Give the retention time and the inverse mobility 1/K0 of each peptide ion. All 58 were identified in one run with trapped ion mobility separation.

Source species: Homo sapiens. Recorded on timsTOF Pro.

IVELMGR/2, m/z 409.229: 39.1 min, 1/K0 0.768
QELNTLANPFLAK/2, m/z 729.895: 67.8 min, 1/K0 0.996
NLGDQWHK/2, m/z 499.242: 23.6 min, 1/K0 0.808
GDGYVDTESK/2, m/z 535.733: 18.7 min, 1/K0 0.843
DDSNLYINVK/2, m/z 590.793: 48.2 min, 1/K0 0.911
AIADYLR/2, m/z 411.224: 44.0 min, 1/K0 0.792
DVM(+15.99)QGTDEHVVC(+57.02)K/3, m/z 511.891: 23.0 min, 1/K0 0.807
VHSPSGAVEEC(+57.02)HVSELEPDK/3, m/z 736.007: 35.9 min, 1/K0 0.893
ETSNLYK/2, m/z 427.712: 14.0 min, 1/K0 0.765
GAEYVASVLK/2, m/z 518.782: 46.3 min, 1/K0 0.869
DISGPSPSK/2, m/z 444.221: 19.5 min, 1/K0 0.771
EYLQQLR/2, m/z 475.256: 33.4 min, 1/K0 0.841
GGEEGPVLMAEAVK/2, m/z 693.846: 54.1 min, 1/K0 0.971
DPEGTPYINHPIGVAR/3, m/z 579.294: 46.1 min, 1/K0 0.897
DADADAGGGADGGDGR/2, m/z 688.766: 14.2 min, 1/K0 0.910
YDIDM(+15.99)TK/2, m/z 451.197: 23.2 min, 1/K0 0.803
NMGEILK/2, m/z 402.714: 34.1 min, 1/K0 0.812
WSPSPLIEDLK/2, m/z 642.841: 71.4 min, 1/K0 0.932
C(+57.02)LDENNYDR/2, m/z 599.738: 23.0 min, 1/K0 0.890
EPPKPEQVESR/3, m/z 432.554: 19.4 min, 1/K0 0.765
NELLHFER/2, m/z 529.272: 38.6 min, 1/K0 0.879
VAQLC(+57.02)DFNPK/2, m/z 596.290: 42.6 min, 1/K0 0.894
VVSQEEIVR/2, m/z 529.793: 30.0 min, 1/K0 0.850
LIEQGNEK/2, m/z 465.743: 15.9 min, 1/K0 0.799
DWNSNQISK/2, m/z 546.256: 29.9 min, 1/K0 0.871
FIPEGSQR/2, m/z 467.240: 22.8 min, 1/K0 0.815
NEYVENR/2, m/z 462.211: 12.9 min, 1/K0 0.806
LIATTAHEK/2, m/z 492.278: 10.8 min, 1/K0 0.861
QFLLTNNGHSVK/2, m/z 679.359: 33.5 min, 1/K0 1.021
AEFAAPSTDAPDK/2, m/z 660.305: 35.3 min, 1/K0 0.932
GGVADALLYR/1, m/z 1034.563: 53.9 min, 1/K0 1.225
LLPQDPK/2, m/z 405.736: 26.4 min, 1/K0 0.784
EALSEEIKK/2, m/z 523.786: 23.0 min, 1/K0 0.845
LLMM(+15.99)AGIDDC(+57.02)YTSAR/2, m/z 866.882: 56.4 min, 1/K0 1.075
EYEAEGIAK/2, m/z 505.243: 26.3 min, 1/K0 0.865
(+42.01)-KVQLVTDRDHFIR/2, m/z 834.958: 68.0 min, 1/K0 1.085
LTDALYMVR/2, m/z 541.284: 54.8 min, 1/K0 0.870
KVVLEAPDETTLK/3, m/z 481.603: 42.6 min, 1/K0 0.787
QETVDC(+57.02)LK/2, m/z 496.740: 24.5 min, 1/K0 0.822
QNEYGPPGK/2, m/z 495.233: 18.3 min, 1/K0 0.827
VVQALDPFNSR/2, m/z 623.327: 54.9 min, 1/K0 0.930
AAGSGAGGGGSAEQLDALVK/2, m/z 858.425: 49.6 min, 1/K0 1.059
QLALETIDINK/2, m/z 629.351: 59.5 min, 1/K0 0.927
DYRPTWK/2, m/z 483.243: 28.8 min, 1/K0 0.815
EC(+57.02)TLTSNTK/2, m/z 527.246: 13.7 min, 1/K0 0.846
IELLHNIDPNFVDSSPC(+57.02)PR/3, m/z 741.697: 70.2 min, 1/K0 0.876
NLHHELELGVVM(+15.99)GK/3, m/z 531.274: 38.4 min, 1/K0 0.842
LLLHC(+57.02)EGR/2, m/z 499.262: 23.3 min, 1/K0 0.845
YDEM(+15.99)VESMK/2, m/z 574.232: 28.3 min, 1/K0 0.877
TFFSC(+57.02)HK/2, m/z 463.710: 19.8 min, 1/K0 0.805
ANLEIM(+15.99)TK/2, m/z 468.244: 27.4 min, 1/K0 0.807
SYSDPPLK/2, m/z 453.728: 28.0 min, 1/K0 0.810
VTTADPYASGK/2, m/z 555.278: 24.0 min, 1/K0 0.855
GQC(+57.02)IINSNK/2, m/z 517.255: 18.6 min, 1/K0 0.846
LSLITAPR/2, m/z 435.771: 46.5 min, 1/K0 0.782
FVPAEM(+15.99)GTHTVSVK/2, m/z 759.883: 31.8 min, 1/K0 1.054
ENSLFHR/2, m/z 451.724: 21.4 min, 1/K0 0.780
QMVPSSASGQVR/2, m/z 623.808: 32.8 min, 1/K0 0.901